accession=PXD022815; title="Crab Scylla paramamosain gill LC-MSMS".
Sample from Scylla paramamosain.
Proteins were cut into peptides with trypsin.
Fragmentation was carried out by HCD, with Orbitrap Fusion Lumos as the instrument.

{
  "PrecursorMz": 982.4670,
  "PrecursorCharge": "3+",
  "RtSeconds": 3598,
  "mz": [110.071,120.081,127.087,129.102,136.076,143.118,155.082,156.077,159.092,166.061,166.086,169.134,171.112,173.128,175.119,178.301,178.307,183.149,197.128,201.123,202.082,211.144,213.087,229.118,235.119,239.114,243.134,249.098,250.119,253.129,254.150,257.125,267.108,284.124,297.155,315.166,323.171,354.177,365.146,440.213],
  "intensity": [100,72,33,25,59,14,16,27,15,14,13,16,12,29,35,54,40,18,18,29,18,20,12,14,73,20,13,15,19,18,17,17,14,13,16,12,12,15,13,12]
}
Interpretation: no reliable match